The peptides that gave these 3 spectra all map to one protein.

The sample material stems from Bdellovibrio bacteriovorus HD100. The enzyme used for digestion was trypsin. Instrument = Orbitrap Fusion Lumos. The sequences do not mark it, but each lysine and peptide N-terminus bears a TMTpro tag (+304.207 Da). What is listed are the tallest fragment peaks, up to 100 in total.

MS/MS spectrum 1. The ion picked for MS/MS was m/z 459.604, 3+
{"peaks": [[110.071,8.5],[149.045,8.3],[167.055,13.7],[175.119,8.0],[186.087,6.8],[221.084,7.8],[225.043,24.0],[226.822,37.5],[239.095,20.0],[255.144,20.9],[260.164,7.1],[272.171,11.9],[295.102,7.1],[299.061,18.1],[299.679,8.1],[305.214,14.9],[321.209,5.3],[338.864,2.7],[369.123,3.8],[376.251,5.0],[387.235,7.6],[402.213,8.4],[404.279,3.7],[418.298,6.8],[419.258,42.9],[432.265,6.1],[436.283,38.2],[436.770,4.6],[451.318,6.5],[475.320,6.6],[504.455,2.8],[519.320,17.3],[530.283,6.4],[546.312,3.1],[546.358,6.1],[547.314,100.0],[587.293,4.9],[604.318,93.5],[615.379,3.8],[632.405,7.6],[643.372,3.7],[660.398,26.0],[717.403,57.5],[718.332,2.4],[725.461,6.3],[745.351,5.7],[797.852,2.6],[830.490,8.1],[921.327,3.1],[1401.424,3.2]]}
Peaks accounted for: y1 at 175.119; int. GQ at 186.087; y2-NH3 at 255.144; y2 at 272.171; intact tag at 305.214; y3-NH3 at 402.213; b1 at 419.258; a2 at 519.320; b2-NH3 at 530.283; b2 at 547.314; y5-NH3 at 587.293; y5 at 604.318; a3 at 632.405; b3-NH3 at 643.372; b3 at 660.398; y6 at 717.403
Call: NQLIGQFPR
P(correct): 99%
Other contenders: none close

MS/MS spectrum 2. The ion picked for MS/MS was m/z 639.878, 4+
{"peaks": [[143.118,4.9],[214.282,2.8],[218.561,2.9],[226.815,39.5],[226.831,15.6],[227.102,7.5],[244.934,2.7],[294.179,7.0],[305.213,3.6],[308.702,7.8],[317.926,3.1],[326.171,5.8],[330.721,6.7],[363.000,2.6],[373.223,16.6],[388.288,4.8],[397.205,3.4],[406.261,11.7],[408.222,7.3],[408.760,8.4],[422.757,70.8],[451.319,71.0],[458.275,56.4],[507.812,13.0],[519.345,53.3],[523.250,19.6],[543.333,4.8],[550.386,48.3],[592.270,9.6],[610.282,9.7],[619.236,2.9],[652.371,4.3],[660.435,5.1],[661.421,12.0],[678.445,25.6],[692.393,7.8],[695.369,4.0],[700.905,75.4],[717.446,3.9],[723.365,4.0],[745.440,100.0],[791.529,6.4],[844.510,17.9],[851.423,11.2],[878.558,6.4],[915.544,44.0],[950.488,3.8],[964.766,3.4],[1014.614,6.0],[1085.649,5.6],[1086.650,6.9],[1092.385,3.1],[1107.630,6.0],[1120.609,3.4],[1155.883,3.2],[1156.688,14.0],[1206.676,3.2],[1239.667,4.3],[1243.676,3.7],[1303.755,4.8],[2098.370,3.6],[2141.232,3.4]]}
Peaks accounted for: int. PE at 227.102; int. PPV at 294.179; intact tag at 305.213; int. PEV at 326.171; int. PEVA at 397.205; b1 at 406.261; int. PPVN at 408.222; y1 at 451.319; b2 at 519.345; int. PPVND at 523.250; y2 at 550.386; int. PPVNDS at 610.282; y3-H2O at 660.435; y3-NH3 at 661.421; y3 at 678.445; y10-NH3++ at 692.393; y10++ at 700.905; a4 at 717.446; b4 at 745.440; y4 at 791.529; b5 at 844.510; y5 at 878.558; b6 at 915.544; b7 at 1014.614; b8 at 1085.649; b8 isotope at 1086.650; y7 at 1107.630; b9 at 1156.688; y9 at 1303.755
Call: TIPEVAVAAPPVNDSLQVK
P(correct): 99%
Other contenders: none close

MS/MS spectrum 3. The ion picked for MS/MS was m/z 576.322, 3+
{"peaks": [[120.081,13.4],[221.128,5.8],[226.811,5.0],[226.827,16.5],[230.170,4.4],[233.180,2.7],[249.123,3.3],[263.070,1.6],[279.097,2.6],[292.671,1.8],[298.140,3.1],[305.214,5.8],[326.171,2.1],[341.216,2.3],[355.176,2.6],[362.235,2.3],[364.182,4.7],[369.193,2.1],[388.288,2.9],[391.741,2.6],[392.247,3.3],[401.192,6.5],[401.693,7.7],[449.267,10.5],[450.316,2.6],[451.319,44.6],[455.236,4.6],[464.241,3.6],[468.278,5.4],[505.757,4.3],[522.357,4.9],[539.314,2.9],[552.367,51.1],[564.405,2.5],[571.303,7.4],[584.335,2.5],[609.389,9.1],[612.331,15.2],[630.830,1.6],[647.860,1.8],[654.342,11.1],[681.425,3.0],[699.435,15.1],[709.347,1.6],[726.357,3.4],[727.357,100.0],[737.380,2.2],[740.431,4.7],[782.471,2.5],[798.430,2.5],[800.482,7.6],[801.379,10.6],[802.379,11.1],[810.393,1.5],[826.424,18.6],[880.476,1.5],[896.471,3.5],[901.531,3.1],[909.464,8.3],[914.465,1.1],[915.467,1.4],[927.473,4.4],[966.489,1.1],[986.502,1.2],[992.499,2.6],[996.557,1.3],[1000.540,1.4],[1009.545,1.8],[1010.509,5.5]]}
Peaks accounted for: Imm-F at 120.081; int. TF-CO at 221.128; int. TF at 249.123; int. YD at 279.097; intact tag at 305.214; y3-H2O++ at 341.216; b1 at 362.235; y4-H2O++ at 391.741; b2 at 449.267; y1 at 451.319; y2 at 552.367; a3 at 584.335; b3 at 612.331; y3-H2O at 681.425; y3 at 699.435; b4-H2O at 709.347; b4 at 727.357; y4-H2O at 782.471; a5 at 798.430; y4 at 800.482; b5 at 826.424; y5 at 901.531; b6-H2O at 909.464; b6 at 927.473; b7-H2O at 1010.509
Call: GSYDVTTFTK
P(correct): 99%
Other contenders: none close
Looks chimeric with: YADM(ox)LAMSAK, 3+, precursor 575.64. Ions: y2 at 522.357; b2 at 539.314; y3 at 609.389; b3 at 654.342; y4 at 740.431; b4 at 801.379; b5 at 914.465

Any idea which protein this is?
Peptidase, M16 family (Bd1078, Q6MNZ4).

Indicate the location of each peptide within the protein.
TIPEVAVAAPPVNDSLQVK (258-276), GSYDVTTFTK (345-354), NQLIGQFPR (387-395).

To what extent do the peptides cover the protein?
The covered part amounts to 38 of 473 residues (8%).